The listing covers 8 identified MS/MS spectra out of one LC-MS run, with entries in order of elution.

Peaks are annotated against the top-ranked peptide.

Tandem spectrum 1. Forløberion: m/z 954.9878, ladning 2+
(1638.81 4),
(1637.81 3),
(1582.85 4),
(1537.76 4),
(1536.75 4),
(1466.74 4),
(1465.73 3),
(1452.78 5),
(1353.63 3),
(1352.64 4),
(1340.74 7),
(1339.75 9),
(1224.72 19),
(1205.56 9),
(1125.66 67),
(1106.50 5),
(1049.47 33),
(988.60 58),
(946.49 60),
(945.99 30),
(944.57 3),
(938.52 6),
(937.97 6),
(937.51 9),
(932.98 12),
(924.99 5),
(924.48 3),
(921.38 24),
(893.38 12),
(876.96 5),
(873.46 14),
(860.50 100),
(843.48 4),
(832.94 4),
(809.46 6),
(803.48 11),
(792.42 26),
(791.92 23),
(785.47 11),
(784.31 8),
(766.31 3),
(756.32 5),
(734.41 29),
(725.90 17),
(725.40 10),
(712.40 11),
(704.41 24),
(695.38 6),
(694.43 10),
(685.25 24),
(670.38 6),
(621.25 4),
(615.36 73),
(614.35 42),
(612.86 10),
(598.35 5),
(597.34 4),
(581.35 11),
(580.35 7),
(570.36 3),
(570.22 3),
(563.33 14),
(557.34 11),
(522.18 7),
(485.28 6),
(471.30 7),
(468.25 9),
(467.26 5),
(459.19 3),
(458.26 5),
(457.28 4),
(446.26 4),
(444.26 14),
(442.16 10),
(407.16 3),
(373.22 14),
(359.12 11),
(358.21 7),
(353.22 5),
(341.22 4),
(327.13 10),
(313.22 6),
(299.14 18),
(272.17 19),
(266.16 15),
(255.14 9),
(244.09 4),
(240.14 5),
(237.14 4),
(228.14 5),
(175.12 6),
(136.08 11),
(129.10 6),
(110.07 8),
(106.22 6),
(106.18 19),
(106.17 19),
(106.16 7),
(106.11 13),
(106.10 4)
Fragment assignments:
ion	m/z
y8	860.50
y10	1125.66
y9	988.60
b8	1049.47
y13++	734.41
y14++ isotope	792.42
y6	704.41
b5	685.25
b7	921.38
y14++	791.92
y11	1224.72
y2	272.17
a2	299.14
y13-NH3++	725.90
internal-HK	266.16
y4	444.26
y3	373.22
y10++	563.33
y15++	873.46
a7	893.38
imm. Y	136.08
y5	557.34
y7-H2O	785.47
y7	803.48
internal-DQD	359.12
y11++	612.86
b2	327.13
y13-H2O++	725.40
b3	442.16
y12	1339.75
b10	1205.56
y2-NH3	255.14
b6	784.31
imm. H	110.07
internal-YDQD	522.18
y1	175.12
y12++	670.38
a6	756.32
b9	1106.50
b13 isotope	1537.76
internal-DQ	244.09
y14	1582.85
b13	1536.75
b14 isotope	1638.81
b12 isotope	1466.74
internal-VH	237.14
b11	1352.64
y8-NH3	843.48
internal-YDQ	407.16
b4	570.22
b14	1637.81
b12	1465.73
b6-H2O	766.31
Top candidate: YYDQDVHKGVFLATPR
Posterior probability: 99%
Close rivals: n/a
Formula: C88H129N23O25 | Error: +4.2 ppm | Share of listed intensity explained: 61% | Bonds covered: 15 of 15 | Observed mass: 1907.961 Da

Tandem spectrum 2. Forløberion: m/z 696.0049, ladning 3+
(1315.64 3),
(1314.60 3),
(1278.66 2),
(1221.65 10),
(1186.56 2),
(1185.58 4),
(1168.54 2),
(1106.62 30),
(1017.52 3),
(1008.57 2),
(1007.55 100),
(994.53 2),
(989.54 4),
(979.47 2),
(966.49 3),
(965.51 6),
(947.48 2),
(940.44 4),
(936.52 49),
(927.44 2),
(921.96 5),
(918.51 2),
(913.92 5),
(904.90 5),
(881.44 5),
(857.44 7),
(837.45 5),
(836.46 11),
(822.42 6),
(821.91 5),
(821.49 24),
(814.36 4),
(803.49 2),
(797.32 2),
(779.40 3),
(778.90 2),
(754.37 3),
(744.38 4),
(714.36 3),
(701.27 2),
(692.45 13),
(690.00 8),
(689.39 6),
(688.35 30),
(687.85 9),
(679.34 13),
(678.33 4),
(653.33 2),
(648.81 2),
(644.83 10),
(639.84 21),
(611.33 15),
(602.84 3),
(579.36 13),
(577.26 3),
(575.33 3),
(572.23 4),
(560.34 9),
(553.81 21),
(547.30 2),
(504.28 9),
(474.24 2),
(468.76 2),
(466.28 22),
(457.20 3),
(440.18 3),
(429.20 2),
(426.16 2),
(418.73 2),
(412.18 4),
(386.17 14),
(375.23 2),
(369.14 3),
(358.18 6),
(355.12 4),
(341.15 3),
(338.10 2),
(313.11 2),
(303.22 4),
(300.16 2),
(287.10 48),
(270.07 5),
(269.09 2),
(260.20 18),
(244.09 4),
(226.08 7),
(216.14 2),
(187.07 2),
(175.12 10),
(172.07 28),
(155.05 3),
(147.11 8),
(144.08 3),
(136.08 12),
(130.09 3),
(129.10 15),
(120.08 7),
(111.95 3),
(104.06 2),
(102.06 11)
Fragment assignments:
ion	m/z
y2	260.20
y1-H2O	129.10
imm. Y	136.08
a1	102.06
y7	836.46
y5	560.34
prec-H2O+++	690.00
y1	147.11
b2-H2O	226.08
imm. F	120.08
y15++	857.44
y6	689.39
y8	965.51
y14++ isotope	822.42
y14++	821.91
b16-H2O++	904.90
b16++	913.92
y16++	921.96
b2	244.09
y10	1185.58
b3-H2O	355.12
b9-H2O	940.44
y12++	714.36
y1-NH3	130.09
b7-H2O	754.37
y11	1314.60
y3	375.23
y7++	418.73
y8-H2O++	474.24
y8-H2O	947.48
internal-IEG	300.16
y11-H2O++	648.81
y10-NH3	1168.54
b4-H2O	426.16
Top candidate: ENEASKIEGYEFEGKDLK
Posterior probability: 99%
Close rivals: n/a
Formula: C91H140N22O34 | Error: +1.3 ppm | Share of listed intensity explained: 24% | Bonds covered: 13 of 17 | Observed mass: 2084.993 Da
Another precursor seems to contribute: NGDVADELIYKR, charge 2, m/z 696.86; its peaks: b2 172.07, y1 175.12, b3 287.10, y2 303.22, b4 386.17, b5 457.20, y3 466.28, b6 572.23, y4 579.36, y5 692.45, b7 701.27, b8 814.36, y6 821.49, b9 927.44, y7 936.52, y8 1007.55, y9 1106.62, y10 1221.65

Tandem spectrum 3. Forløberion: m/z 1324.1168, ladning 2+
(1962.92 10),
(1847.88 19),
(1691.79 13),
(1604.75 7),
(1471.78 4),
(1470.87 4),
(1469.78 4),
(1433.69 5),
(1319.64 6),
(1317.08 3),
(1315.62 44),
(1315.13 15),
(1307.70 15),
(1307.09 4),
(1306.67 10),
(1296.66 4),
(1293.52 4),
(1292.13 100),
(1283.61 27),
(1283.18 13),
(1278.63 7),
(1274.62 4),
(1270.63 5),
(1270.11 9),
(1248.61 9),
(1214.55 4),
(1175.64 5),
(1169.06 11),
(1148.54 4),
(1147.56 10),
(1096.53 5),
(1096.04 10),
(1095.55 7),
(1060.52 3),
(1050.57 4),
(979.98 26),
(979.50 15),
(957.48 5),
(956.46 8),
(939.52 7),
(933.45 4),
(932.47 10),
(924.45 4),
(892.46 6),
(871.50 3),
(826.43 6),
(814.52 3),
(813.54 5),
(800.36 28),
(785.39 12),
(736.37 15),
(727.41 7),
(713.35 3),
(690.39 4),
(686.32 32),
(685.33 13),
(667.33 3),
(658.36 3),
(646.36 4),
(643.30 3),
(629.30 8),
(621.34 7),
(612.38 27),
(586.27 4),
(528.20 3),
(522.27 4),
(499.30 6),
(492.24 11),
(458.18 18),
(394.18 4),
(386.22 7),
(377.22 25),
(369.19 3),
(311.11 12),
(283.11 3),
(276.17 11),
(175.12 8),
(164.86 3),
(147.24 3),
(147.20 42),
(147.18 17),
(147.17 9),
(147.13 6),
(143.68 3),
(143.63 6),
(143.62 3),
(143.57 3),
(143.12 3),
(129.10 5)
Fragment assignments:
ion	m/z
prec-CH4SO++	1292.13
prec-NH3++	1315.62
y6	686.32
b6	800.36
y3	377.22
y18	1847.88
b3	458.18
prec-H2O++	1315.13
b9-CH4SO	979.50
b6-CH4SO	736.37
b5	685.33
y16	1691.79
y7	785.39
b2	311.11
y22++	1169.06
y4	492.24
y2	276.17
y21++ isotope	1096.04
y10	1147.56
y19	1962.92
y8	932.47
y11	1248.61
b8	956.46
y1	175.12
y5	629.30
b5-CH4SO	621.34
y21++	1095.55
y15	1604.75
y12	1319.64
b8-CH4SO	892.46
y13	1433.69
b3-CH4SO	394.18
y18++	924.45
b11	1214.55
b4	586.27
y9	1060.52
a2	283.11
b5-H2O	667.33
Top candidate: M[+15.9949]YFKVDGVSGNNATSQFVGHDTTR
Posterior probability: 99%
Close rivals: n/a
Formula: C113H171N33O39S | Error: +2.2 ppm | Share of listed intensity explained: 59% | Bonds covered: 20 of 23 | Observed mass: 2646.219 Da

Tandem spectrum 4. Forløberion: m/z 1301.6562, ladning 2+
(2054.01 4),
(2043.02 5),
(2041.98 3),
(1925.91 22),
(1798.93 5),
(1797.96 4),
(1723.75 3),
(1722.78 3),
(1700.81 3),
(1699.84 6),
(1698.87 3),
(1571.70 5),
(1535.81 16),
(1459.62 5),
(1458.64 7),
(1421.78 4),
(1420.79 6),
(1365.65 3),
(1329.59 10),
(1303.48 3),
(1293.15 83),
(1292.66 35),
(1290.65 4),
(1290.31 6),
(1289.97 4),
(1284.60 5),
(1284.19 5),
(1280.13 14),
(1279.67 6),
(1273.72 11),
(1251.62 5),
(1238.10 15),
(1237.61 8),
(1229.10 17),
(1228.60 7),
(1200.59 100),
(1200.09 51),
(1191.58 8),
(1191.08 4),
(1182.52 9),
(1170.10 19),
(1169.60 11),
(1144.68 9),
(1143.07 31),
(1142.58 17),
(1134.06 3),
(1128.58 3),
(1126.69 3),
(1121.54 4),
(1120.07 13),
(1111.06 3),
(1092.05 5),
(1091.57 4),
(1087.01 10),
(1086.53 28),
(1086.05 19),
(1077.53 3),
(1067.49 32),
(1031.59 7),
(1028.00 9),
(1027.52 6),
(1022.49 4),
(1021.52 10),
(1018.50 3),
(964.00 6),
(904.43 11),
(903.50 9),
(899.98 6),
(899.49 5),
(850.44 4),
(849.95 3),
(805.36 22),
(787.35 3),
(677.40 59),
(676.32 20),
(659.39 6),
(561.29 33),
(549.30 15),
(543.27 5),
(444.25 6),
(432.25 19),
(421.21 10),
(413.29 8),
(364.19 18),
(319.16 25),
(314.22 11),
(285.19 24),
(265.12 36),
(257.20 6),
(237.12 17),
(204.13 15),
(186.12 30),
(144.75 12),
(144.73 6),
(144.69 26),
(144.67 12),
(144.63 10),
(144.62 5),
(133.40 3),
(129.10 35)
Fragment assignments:
ion	m/z
b20++ isotope	1200.59
prec-NH3++	1293.15
b6	677.40
b20++	1200.09
b2	265.12
prec-H2O++	1292.66
y1-H2O	129.10
y5	561.29
y9	1067.49
b19++ isotope	1143.07
y2-H2O	186.12
y3	319.16
internal-VGK	285.19
y16	1925.91
y7	805.36
y6	676.32
b18++	1086.05
y20++ isotope	1170.10
y4	432.25
b3	364.19
b21++ isotope	1229.10
a2	237.12
b19++	1142.58
b13	1535.81
y2	204.13
b5	549.30
y19++	1120.07
b11	1273.72
y20++	1169.60
y8	904.43
internal-GKK	314.22
y11	1329.59
b4	421.21
b17++	1021.52
b8	903.50
y10	1182.52
b10	1144.68
b20-NH3++	1191.58
internal-VGKK	413.29
b21++	1228.60
b9	1031.59
y12	1458.64
y14	1699.84
y17++	1027.52
internal-KK	257.20
b12	1420.79
b16++	964.00
b6-H2O	659.39
y13	1571.70
y5-H2O	543.27
b15++	899.49
b15	1797.96
y18++	1091.57
b20-H2O++	1191.08
y17	2054.01
y17-H2O++	1018.50
y19-H2O++	1111.06
b18-NH3++	1077.53
b14	1698.87
b17	2041.98
y7-H2O	787.35
b19-NH3++	1134.06
b14++	849.95
Top candidate: TYVGKKPEKLEFDYVEDEIDGK
Posterior probability: 99%
Close rivals: n/a
Formula: C118H180N26O40 | Error: +4.9 ppm | Share of listed intensity explained: 80% | Bonds covered: 19 of 21 | Observed mass: 2601.298 Da

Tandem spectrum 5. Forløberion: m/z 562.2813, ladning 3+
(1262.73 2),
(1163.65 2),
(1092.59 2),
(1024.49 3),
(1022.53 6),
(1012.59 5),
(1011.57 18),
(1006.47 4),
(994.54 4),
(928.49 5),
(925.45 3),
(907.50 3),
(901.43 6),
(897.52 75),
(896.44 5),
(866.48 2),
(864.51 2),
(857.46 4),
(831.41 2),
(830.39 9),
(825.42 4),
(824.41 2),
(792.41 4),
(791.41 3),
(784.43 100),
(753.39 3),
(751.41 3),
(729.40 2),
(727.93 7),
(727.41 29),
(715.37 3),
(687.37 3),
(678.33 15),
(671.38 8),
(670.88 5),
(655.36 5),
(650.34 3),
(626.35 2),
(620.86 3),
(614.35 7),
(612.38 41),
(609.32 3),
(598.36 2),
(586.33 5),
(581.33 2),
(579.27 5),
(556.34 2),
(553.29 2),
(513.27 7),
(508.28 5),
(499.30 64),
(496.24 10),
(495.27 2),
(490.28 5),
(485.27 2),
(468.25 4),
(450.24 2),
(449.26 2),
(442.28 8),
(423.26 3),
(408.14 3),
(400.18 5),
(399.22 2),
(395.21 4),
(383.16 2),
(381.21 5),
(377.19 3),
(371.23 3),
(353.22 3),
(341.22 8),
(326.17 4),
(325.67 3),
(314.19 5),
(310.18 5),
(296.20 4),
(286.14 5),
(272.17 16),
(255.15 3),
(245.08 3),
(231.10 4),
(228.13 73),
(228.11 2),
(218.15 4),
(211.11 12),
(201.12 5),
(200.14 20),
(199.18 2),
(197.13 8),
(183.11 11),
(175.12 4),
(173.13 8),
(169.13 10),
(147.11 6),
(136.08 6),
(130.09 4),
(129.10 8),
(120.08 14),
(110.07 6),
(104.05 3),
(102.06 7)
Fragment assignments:
ion	m/z
imm. F	120.08
y6	830.39
y1-H2O	129.10
imm. E	102.06
imm. Y	136.08
y1	147.11
imm. H	110.07
y7	901.43
y2	310.18
y4	586.33
b5	508.28
b6	655.36
b5-H2O	490.28
b4	395.21
y1-NH3	130.09
y5	715.37
y3	423.26
b4-H2O	377.19
Top candidate: AVHSLFEADEYLYK
Posterior probability: 90%
Close rivals: n/a
Formula: C79H113N17O24 | Error: +4.5 ppm | Share of listed intensity explained: 12% | Bonds covered: 10 of 13 | Observed mass: 1683.822 Da

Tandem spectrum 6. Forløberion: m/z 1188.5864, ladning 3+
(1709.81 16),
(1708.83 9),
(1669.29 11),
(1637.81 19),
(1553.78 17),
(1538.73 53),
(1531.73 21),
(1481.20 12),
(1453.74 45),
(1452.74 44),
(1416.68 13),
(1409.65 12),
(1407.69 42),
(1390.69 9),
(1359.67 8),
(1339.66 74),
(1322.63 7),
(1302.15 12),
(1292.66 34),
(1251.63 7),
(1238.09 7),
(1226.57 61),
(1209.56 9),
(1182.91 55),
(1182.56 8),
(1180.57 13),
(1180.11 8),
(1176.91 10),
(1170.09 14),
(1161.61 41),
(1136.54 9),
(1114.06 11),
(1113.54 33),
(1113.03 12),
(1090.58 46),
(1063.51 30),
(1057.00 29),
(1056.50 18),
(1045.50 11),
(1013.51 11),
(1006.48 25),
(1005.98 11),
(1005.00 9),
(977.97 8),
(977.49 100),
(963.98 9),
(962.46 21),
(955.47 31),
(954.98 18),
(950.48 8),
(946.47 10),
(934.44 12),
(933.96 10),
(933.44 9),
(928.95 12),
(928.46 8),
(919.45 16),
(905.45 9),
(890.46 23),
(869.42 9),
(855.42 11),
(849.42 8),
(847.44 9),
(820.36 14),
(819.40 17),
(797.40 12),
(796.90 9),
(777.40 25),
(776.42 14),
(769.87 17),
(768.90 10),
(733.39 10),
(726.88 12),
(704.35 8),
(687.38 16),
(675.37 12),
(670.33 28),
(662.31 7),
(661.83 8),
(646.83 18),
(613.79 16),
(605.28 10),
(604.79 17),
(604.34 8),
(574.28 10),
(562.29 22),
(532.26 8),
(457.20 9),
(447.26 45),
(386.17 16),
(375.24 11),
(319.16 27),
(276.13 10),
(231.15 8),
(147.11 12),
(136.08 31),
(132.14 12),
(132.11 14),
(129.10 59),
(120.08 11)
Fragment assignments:
ion	m/z
y9	977.49
b11	1339.66
b10	1226.57
y1-H2O	129.10
prec-NH3+++	1182.91
y14	1538.73
y10	1090.58
b12 isotope	1453.74
y4	447.26
b12	1452.74
y13	1407.69
y11	1161.61
y12	1292.66
b18-NH3++	955.47
imm. Y	136.08
b9	1063.51
y21++ isotope	1057.00
b11++	670.33
y3	319.16
b13++	777.40
y20++ isotope	1006.48
y8	890.46
y5	562.29
b8	962.46
y15	1637.81
y12++	646.83
y21++	1056.50
b18-H2O++	954.98
y14++	769.87
b10-H2O++	604.79
b13	1553.78
y15++	819.40
b17-H2O++	919.45
y32-NH3++	1709.81
b10++	613.79
y7	776.42
b12++	726.88
y1	147.11
y6	675.37
b14-NH3++	797.40
y20++	1005.98
b9-H2O	1045.50
b19++	1013.51
b3	375.24
imm. F	120.08
b6	733.39
y18++	933.96
b13-NH3++	768.90
internal-FQ	276.13
b10-NH3++	605.28
b16-NH3++	869.42
b19-NH3++	1005.00
b10-NH3	1209.56
y17++	905.45
b21++	1136.54
y16	1708.83
b18++	963.98
b14-H2O++	796.90
b7	847.44
b11-NH3++	661.83
b9++	532.26
b17++	928.46
b15++	849.42
prec-H2O+++	1182.56
y13++	704.35
b5	604.34
b11-NH3	1322.63
Top candidate: KVFQTENDTYIITGSGTAVMDMAISNTLDKGDK
Posterior probability: 99%
Close rivals: n/a
Formula: C152H247N39O55S2 | Error: +5.7 ppm | Share of listed intensity explained: 79% | Bonds covered: 27 of 32 | Observed mass: 3562.737 Da

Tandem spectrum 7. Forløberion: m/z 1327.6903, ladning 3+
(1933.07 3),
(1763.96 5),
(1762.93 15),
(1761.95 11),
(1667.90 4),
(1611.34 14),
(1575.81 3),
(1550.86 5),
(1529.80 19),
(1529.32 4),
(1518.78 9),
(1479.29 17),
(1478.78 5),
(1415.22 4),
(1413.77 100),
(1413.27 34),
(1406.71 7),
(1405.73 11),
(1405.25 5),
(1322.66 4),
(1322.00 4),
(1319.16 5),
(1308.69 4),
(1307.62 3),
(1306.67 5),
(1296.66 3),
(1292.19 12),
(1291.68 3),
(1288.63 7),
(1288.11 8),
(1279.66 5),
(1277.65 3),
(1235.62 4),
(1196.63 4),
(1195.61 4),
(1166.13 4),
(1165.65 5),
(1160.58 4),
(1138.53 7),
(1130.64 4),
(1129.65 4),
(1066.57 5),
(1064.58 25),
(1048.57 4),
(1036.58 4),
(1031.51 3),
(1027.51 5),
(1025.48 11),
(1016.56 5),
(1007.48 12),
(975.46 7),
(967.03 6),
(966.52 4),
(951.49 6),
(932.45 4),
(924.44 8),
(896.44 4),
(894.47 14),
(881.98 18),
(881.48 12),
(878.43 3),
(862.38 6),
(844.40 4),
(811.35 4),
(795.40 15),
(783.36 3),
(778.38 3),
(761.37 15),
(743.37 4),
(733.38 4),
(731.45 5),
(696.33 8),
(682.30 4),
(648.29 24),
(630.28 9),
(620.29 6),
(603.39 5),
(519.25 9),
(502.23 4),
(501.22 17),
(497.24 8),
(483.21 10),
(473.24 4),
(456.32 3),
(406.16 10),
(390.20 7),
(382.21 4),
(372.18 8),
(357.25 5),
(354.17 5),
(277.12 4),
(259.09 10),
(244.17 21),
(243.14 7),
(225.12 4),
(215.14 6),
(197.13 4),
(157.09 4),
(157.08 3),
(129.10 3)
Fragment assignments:
ion	m/z
y27++ isotope	1413.77
y27++	1413.27
b5	648.29
y2	244.17
y16++ isotope	881.98
b4	501.22
y28++ isotope	1479.29
b6	761.37
y16++	881.48
b8-H2O	1007.48
y16	1761.95
b8	1025.48
b4-H2O	483.21
internal-IEEF	519.25
b5-H2O	630.28
b7	924.44
b3	372.18
internal-PGIND	497.24
b2	243.14
internal-EFL	390.20
b9-H2O	1138.53
a5	620.29
a2	215.14
y28++	1478.78
y7	731.45
y3	357.25
y5	603.39
b3-H2O	354.17
y24++	1279.66
b2-H2O	225.12
y18++	966.52
a6	733.38
y29++	1529.32
b6-H2O	743.37
a7	896.44
prec-NH3+++	1322.00
internal-PGIN	382.21
y1-H2O	129.10
y4	456.32
Top candidate: EIEEFLYTMPGINDAQVVGIPDEKYGEIVGAFVIPK
Posterior probability: 90%
Close rivals: n/a
Formula: C184H282N40O56S | Error: +8.1 ppm | Share of listed intensity explained: 54% | Bonds covered: 16 of 35 | Observed mass: 3980.049 Da

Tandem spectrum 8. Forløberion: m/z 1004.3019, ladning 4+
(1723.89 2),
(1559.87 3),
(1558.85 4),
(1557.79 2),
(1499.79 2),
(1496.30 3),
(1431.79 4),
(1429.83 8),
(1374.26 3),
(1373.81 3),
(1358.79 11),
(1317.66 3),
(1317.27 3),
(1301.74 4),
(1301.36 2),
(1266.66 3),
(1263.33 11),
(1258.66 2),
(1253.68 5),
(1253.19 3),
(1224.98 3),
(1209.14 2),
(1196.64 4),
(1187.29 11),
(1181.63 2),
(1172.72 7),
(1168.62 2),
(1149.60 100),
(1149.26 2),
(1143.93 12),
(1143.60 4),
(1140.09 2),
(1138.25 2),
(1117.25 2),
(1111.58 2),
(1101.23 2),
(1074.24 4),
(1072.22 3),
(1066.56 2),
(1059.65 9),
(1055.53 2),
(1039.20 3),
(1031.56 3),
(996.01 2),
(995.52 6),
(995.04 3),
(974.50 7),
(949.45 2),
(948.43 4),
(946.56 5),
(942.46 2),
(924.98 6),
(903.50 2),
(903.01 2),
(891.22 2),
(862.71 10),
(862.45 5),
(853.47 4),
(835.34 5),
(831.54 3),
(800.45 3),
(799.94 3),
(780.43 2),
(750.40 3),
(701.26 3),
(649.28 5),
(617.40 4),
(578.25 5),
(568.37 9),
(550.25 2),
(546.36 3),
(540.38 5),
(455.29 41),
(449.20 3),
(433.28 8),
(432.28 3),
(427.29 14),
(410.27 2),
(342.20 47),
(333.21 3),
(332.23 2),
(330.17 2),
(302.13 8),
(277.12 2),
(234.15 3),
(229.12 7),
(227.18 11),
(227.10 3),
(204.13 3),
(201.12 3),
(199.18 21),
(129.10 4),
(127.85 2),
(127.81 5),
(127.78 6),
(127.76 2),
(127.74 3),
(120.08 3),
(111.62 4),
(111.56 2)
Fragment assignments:
ion	m/z
y29+++	1149.60
b3	342.20
b4	455.29
a2	199.18
a4	427.29
b2	227.18
y30+++	1187.29
y32+++	1263.33
b5	568.37
internal-ID	229.12
a5	540.38
y21++ isotope	1253.68
y20++	1196.64
y27+++	1074.24
y1-H2O	129.10
internal-ID-CO	201.12
y2	234.15
y14++ isotope	800.45
y13++	750.40
y9	1031.56
y31+++	1224.98
y4	432.28
imm. F	120.08
y3	333.21
y21++	1253.19
y14++	799.94
internal-PETEED	701.26
internal-PE	227.10
y28+++	1117.25
y19++	1140.09
y29++	1723.89
y18++	1066.56
y13	1499.79
Top candidate: IIDLLPETEEDLKIIFYRVDVPENKDEILEVVSK
Posterior probability: 90%
Close rivals: n/a
Formula: C183H297N41O59 | Error: +7.1 ppm | Share of listed intensity explained: 57% | Bonds covered: 16 of 33 | Observed mass: 4013.178 Da

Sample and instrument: The study's record names Nitratidesulfovibrio vulgaris str. Hildenborough and Methanococcus maripaludis S2. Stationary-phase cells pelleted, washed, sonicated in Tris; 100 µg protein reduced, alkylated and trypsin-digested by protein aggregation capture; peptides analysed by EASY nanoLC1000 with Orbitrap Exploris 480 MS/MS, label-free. Protease used: trypsin. Mass spectrometer Orbitrap Exploris 480, fragmentation HCD.